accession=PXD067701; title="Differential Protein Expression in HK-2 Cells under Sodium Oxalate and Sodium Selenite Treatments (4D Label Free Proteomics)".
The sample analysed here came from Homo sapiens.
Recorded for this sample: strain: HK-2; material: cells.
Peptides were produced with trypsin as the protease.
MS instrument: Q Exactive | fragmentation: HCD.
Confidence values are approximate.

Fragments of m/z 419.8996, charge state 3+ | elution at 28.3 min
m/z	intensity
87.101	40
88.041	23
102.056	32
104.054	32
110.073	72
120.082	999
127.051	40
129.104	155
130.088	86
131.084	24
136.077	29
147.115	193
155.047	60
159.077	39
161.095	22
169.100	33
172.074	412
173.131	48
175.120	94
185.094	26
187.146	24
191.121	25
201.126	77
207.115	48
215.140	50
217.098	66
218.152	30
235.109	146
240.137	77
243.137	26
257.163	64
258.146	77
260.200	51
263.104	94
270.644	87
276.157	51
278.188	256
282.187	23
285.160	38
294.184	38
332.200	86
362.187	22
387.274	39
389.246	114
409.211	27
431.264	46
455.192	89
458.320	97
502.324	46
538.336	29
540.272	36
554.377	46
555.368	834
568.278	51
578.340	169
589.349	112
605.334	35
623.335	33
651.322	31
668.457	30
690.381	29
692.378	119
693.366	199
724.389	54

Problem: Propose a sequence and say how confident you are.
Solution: STHELTSLLEK [confident]

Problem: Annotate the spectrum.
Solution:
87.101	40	unassigned
88.041	23	unassigned
102.056	32	imm E
104.054	32	unassigned
110.073	72	imm H
120.082	999	unassigned
127.051	40	unassigned
129.104	155	y1-H2O
130.088	86	y1-NH3
131.084	24	unassigned
136.077	29	unassigned
147.115	193	y1
155.047	60	unassigned
159.077	39	unassigned
161.095	22	a2
169.100	33	unassigned
172.074	412	unassigned
173.131	48	unassigned
175.120	94	unassigned
185.094	26	unassigned
187.146	24	unassigned
191.121	25	unassigned
201.126	77	unassigned
207.115	48	unassigned
215.140	50	unassigned
217.098	66	unassigned
218.152	30	unassigned
235.109	146	unassigned
240.137	77	unassigned
243.137	26	unassigned
257.163	64	unassigned
258.146	77	y2-H2O
260.200	51	unassigned
263.104	94	unassigned
270.644	87	unassigned
276.157	51	y2
278.188	256	unassigned
282.187	23	unassigned
285.160	38	unassigned
294.184	38	unassigned
332.200	86	unassigned
362.187	22	unassigned
387.274	39	unassigned
389.246	114	y3
409.211	27	unassigned
431.264	46	unassigned
455.192	89	b4
458.320	97	unassigned
502.324	46	y4
538.336	29	unassigned
540.272	36	unassigned
554.377	46	unassigned
555.368	834	unassigned
568.278	51	b5
578.340	169	unassigned
589.349	112	y5
605.334	35	unassigned
623.335	33	unassigned
651.322	31	b6-H2O
668.457	30	unassigned
690.381	29	unassigned
692.378	119	unassigned
693.366	199	unassigned
724.389	54	unassigned

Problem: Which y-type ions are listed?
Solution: y1, y2, y3, y4 and y5.

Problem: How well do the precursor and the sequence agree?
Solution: m/z (calc) = 419.8944; error = +12.5 ppm.

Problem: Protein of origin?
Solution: Myosin phosphatase Rho-interacting protein (MPRIP, Q6WCQ1), residues 671 to 681.